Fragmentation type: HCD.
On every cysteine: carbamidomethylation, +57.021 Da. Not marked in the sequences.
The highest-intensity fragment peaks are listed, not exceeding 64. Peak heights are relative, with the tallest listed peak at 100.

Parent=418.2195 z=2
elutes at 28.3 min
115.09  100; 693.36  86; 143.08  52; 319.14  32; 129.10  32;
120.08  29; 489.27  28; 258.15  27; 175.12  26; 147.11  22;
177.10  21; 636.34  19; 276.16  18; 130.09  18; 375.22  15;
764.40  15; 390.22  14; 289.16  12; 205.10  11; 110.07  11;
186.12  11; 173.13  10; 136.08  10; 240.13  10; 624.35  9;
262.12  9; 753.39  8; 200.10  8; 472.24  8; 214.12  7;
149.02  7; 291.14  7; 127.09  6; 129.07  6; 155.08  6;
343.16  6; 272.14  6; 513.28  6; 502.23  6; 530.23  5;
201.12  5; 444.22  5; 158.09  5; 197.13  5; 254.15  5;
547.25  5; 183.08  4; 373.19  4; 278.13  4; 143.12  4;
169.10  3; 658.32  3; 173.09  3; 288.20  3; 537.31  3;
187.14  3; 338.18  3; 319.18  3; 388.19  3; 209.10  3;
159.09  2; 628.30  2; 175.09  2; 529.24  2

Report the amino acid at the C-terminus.
K (lysine).

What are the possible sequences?
AAGFNVEK [99%]

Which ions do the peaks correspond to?
- a2, 115.09
- immonium F, 120.08
- internal-AG, 129.07
- y1-H2O, 129.10
- y1-NH3, 130.09
- b2, 143.08
- y1, 147.11
- internal-GF-CO, 177.10
- internal-NV-CO, 186.12
- b3, 200.10
- internal-GF, 205.10
- internal-NV, 214.12
- y2-H2O, 258.15
- internal-FN, 262.12
- y2, 276.16
- internal-GFN, 319.14
- internal-NVE, 343.16
- y3, 375.22
- y4-NH3, 472.24
- y4, 489.27
- y5, 636.34
- y6, 693.36
- y7, 764.40